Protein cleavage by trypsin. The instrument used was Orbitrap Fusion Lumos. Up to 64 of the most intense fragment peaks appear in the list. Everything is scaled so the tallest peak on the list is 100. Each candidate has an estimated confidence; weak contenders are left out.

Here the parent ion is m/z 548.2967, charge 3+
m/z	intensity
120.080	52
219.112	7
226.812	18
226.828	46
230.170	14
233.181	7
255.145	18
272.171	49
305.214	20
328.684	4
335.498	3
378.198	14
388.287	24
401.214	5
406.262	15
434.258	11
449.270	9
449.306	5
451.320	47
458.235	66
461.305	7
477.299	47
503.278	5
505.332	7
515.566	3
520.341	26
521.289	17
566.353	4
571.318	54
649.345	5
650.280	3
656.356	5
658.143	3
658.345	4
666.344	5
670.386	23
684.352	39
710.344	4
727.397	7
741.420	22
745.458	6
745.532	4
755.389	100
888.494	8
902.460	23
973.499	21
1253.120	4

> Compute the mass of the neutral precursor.
1641.868 Da, where the mass equals 3 times (m/z − 1.00728).

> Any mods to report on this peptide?
Yes, a TMTpro tag on the N-terminus.

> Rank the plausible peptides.
[TMTpro]-ESYAFAVLGEPR
P(correct): 0.99

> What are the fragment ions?
120.080 → imm F
219.112 → internal-AF
255.145 → y2-NH3
272.171 → y2
305.214 → intact tag
401.214 → y3
406.262 → a1
434.258 → b1
458.235 → y4
503.278 → b2-H2O
521.289 → b2
571.318 → y5
656.356 → a3
666.344 → b3-H2O
670.386 → y6
684.352 → b3
727.397 → a4
741.420 → y7
755.389 → b4
888.494 → y8
902.460 → b5
973.499 → b6

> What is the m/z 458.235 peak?
Peak at m/z 458.235, assigned y4: the last 4 residues (GEPR), charge 1+.